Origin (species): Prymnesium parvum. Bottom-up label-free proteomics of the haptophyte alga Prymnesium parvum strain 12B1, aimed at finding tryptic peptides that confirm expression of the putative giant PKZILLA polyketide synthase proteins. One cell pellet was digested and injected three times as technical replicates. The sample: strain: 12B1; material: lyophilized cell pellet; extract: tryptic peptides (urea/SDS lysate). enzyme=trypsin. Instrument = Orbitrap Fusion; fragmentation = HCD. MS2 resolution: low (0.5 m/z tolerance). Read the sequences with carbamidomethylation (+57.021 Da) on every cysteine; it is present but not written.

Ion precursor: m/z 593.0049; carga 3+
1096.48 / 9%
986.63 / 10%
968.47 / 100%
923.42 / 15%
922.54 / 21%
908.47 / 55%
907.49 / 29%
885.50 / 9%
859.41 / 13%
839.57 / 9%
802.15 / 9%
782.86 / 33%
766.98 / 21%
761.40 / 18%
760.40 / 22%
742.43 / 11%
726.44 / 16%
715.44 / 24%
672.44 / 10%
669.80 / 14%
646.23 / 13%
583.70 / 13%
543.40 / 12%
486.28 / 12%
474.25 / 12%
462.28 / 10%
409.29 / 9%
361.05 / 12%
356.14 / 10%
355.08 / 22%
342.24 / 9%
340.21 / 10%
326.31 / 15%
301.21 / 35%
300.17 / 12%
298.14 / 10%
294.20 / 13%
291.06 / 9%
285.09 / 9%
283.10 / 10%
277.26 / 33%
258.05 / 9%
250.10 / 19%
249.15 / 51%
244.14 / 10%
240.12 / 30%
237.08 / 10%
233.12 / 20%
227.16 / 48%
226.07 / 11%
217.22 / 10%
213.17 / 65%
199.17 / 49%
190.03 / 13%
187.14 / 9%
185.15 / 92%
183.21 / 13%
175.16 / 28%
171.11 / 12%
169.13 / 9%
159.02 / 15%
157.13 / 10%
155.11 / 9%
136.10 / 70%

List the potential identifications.
VLLLLEKPEGPTADGPK
How sure: 0.99

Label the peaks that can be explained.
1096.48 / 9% [y11]
986.63 / 10% [?]
968.47 / 100% [y10]
923.42 / 15% [?]
922.54 / 21% [?]
908.47 / 55% [?]
907.49 / 29% [?]
885.50 / 9% [?]
859.41 / 13% [?]
839.57 / 9% [y16++]
802.15 / 9% [?]
782.86 / 33% [y15++]
766.98 / 21% [?]
761.40 / 18% [?]
760.40 / 22% [?]
742.43 / 11% [y8]
726.44 / 16% [y14++]
715.44 / 24% [?]
672.44 / 10% [?]
669.80 / 14% [y13++]
646.23 / 13% [b12++]
583.70 / 13% [?]
543.40 / 12% [?]
486.28 / 12% [?]
474.25 / 12% [?]
462.28 / 10% [?]
409.29 / 9% [?]
361.05 / 12% [?]
356.14 / 10% [?]
355.08 / 22% [?]
342.24 / 9% [?]
340.21 / 10% [?]
326.31 / 15% [b3]
301.21 / 35% [y3]
300.17 / 12% [?]
298.14 / 10% [?]
294.20 / 13% [?]
291.06 / 9% [?]
285.09 / 9% [?]
283.10 / 10% [y3-H2O]
277.26 / 33% [?]
258.05 / 9% [?]
250.10 / 19% [?]
249.15 / 51% [?]
244.14 / 10% [y2]
240.12 / 30% [?]
237.08 / 10% [?]
233.12 / 20% [?]
227.16 / 48% [y2-NH3]
226.07 / 11% [y2-H2O]
217.22 / 10% [?]
213.17 / 65% [b2]
199.17 / 49% [?]
190.03 / 13% [?]
187.14 / 9% [?]
185.15 / 92% [a2]
183.21 / 13% [?]
175.16 / 28% [?]
171.11 / 12% [?]
169.13 / 9% [?]
159.02 / 15% [?]
157.13 / 10% [?]
155.11 / 9% [?]
136.10 / 70% [?]